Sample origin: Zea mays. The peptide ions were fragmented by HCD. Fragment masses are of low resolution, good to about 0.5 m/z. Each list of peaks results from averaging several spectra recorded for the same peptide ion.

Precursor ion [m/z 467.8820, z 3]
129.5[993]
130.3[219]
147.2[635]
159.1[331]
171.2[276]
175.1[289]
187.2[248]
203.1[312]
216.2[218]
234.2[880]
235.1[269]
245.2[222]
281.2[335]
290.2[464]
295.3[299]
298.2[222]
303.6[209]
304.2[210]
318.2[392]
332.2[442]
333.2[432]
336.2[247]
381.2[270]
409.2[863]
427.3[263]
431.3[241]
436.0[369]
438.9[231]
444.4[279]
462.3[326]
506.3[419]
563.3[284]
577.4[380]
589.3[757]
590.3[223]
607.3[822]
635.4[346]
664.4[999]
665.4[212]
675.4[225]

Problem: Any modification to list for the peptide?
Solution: Yes, this peptide carries carbamidomethylation on C2.

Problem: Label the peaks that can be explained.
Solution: 147.2 = y1 +K; 234.2 = y2 +S; 462.3 = y4 +EV; 577.4 = y5 +D; 664.4 = y6 +S; 290.2 = b2 +EC(+57.02); 427.3 = b3 +H; 216.2 = y2-H2O; 444.4 = y4-H2O; 409.2 = b3-H2O; 607.3 = b5-H2O; 665.4 = y6 iso1

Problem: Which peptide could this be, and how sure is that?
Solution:
* EC(+57.02)HPTISDEVSK, almost certain, 99%

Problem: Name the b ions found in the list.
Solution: b2 and b3.